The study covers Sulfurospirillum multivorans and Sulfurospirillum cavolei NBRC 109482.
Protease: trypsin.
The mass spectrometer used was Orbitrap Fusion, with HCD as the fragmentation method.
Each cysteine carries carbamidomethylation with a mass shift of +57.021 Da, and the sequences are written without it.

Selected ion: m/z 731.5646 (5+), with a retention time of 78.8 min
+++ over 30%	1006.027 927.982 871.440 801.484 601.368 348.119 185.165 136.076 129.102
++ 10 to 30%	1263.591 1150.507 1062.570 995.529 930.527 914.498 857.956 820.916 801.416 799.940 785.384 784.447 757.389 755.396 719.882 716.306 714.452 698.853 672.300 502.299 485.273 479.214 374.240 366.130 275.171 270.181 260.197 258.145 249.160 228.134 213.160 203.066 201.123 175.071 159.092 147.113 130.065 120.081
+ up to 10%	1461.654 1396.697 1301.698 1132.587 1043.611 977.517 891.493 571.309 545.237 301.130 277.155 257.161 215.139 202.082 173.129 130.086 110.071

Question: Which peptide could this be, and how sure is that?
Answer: IVKDDWQDDNSDVIGVLTMIYTHHQNELVQK
Conf.: 98%

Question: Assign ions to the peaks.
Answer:
147.113: y1+ +K
275.171: y2+ +Q
374.240: y3+ +V
995.529: y8+
1132.587: y9+ +H
1396.697: y11+ +YT
698.853: y11++
755.396: y12++ +I
820.916: y13++ +M
871.440: y14++ +T
927.982: y15++ +L
977.517: y16++ +V
1006.027: y17++ +G
1062.570: y18++ +I
213.160: b2+ +IV
571.309: b5+ +KDD
757.389: b6+ +W
716.306: b12++
129.102: y1-H2O+
130.086: y1-NH3+
257.161: y2-H2O+
258.145: y2-NH3+
277.155: b5-H2O++
185.165: a2+
202.082: int NS
215.139: int LT
228.134: int VQ
270.181: int VIG
545.237: int KDDW
110.071: imm. H
136.076: imm. Y
159.092: imm. W
Probable second peptide in the scan: DSYLLYHEELESLVQNIK (3+, m/z 731.71): b2+ 203.066, y2+ 260.197, b3+ 366.130, b4+ 479.214, y4+ 502.299, y5+ 601.368, y6+ 714.452, y7+ 801.484, y8+ 930.527, y9+ 1043.611, b9+ 1150.507, b10+ 1263.591, y11+ 1301.698